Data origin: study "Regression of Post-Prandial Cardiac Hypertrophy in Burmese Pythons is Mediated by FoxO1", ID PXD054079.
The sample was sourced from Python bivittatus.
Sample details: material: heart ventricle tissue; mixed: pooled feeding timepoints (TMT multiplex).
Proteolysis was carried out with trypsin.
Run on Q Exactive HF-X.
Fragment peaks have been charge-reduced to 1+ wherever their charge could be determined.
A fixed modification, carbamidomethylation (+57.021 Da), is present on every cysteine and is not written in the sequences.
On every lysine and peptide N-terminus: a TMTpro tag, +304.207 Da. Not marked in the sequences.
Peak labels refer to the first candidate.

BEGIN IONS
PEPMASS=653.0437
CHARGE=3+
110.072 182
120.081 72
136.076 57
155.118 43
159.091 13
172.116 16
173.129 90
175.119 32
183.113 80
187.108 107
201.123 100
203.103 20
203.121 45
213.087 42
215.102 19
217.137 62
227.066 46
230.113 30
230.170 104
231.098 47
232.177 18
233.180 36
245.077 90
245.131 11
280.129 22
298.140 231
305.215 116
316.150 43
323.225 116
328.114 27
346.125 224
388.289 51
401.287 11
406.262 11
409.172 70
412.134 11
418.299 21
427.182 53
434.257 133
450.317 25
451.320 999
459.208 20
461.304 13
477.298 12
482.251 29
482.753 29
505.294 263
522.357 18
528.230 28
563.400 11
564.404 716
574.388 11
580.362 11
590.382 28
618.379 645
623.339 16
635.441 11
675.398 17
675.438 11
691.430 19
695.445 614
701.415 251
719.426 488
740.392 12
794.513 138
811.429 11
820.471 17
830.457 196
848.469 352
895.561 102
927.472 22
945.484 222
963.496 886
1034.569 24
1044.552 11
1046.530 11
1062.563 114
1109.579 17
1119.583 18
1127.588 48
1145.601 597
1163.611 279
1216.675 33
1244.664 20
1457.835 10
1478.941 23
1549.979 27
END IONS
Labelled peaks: 451.32 -> y1 +K, 564.40 -> y2 +I, 695.45 -> y3 +M, 794.51 -> y4 +V, 895.56 -> y5 +T, 434.26 -> b1 +E, 505.29 -> b2 +A, 618.38 -> b3 +L, 719.43 -> b4 +T, 848.47 -> b5 +E, 963.50 -> b6 +D, 1062.56 -> b7 +V, 1163.61 -> b8 +T, 701.42 -> b4-H2O, 830.46 -> b5-H2O, 945.48 -> b6-H2O, 1044.55 -> b7-H2O, 1145.60 -> b8-H2O, 1244.66 -> b9-H2O, 406.26 -> a1, 477.30 -> a2, 590.38 -> a3, 691.43 -> a4, 820.47 -> a5, 1034.57 -> a7, 173.13 -> VT-CO internal, 183.11 -> VT-H2O internal, 187.11 -> DV-CO internal, 201.12 -> VT internal, 203.10 -> TE-CO internal, 213.09 -> TE-H2O internal, 215.10 -> DV internal, 217.14 -> MI-CO internal, 227.07 -> ED-H2O internal, 231.10 -> TE internal, 245.08 -> ED internal, 245.13 -> MI internal, 298.14 -> DVT-H2O internal, 316.15 -> DVT internal, 328.11 -> TED-H2O internal, 346.13 -> TED internal, 459.21 -> LTED internal, 305.22 -> whole tag
Match: EALTEDVTVMIK
Estimated confidence: 0.99
PTMs: only the fixed ones
Elemental formula: C74[13C]14H151N15[15N]4O27S
Matched intensity: 85%
Bond coverage: 11 of 11
Protein: Inositol-1-monophosphatase (IMPA1, A0A9F3VZI4)
Residues: 25-36
Protein's organism: Python bivittatus